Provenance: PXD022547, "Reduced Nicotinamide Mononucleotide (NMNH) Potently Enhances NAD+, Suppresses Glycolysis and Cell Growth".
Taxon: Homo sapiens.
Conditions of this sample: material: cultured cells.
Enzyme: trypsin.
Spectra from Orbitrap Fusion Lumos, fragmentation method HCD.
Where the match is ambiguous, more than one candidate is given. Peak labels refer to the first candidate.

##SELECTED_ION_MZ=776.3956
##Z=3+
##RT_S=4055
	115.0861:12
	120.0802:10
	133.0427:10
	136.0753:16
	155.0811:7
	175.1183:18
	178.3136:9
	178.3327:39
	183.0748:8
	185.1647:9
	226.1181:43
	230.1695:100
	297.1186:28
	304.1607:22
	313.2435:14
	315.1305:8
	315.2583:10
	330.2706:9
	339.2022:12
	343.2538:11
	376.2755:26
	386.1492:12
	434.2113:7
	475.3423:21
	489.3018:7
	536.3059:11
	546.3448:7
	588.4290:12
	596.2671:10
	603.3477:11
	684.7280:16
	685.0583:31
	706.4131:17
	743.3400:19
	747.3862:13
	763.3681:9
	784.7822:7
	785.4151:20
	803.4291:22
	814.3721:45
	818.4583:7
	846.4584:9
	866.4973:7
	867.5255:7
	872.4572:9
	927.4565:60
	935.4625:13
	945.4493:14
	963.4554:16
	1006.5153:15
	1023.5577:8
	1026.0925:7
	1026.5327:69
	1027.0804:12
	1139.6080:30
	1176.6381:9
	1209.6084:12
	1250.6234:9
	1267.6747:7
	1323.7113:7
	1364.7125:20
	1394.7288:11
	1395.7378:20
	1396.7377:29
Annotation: immonium F (120.0802), immonium C(cam) (133.0427), immonium Y (136.0753), y1 (175.1183), b2-H2O (183.0748), internal-PQ (226.1181), tag ion (230.1695), b3-H2O (297.1186), y2 (304.1607), b3 (315.1305), internal-PQI (339.2022), internal-C[+57.0215]PQ (386.1492), internal-MK[+229.1629] (489.3018), y4 (596.2671), internal-NMK[+229.1629] (603.3477), y5 (743.3400), b5-H2O (785.4151), b5 (803.4291), y6 (814.3721), y7 (927.4565), a6 (935.4625), b6-H2O (945.4493), b6 (963.4554), y8 (1026.5327), y9 (1139.6080), y10-NH3 (1250.6234), y10 (1267.6747), y11 (1364.7125)
Top candidate: EANMK[+229.1629]C[+57.0215]PQIVIAFYEER
Conf.: 99%
Elemental formula: C100[13C]4H164N25[15N]O30S2; Mass error: -0.1 ppm; Intensity explained: 59%; Precursor neutral mass: 2326.165 Da; Stretches of unproven order: E1-N3, M4-K5, Y14-E15